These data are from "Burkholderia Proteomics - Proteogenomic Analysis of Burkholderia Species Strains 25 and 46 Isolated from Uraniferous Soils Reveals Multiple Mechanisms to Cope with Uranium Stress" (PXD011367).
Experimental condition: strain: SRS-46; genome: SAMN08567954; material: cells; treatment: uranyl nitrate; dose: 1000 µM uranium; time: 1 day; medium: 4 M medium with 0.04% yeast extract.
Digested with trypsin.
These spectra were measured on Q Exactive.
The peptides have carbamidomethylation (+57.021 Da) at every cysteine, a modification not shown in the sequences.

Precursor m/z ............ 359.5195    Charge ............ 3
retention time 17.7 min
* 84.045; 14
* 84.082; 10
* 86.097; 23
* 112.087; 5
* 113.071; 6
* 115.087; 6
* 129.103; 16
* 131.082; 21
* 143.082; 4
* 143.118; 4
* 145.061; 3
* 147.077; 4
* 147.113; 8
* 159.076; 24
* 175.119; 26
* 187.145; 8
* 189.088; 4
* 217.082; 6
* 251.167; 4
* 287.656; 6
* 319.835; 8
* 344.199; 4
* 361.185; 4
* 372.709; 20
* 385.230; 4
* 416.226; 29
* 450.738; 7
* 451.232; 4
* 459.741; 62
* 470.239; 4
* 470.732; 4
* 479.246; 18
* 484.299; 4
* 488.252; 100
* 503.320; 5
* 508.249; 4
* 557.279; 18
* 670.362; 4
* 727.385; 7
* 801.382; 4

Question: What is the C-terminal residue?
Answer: Arginine (R)

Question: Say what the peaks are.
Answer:
84.045  Imm-E-H2O
86.097  Imm-L/I
112.087  Imm-R-NH3
131.082  a2
145.061  int(GS)
159.076  b2
175.119  y1
287.656  y5++
344.199  y6++
361.185  y3
372.709  y7++
416.226  y8++
450.738  y9-H2O++
451.232  y9-NH3++
459.741  y9++
479.246  y10-H2O++
488.252  y10++
557.279  y5-NH3
670.362  y6-NH3
727.385  y7-NH3

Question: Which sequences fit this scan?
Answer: TGSSGIGRGER
Reliability: 99%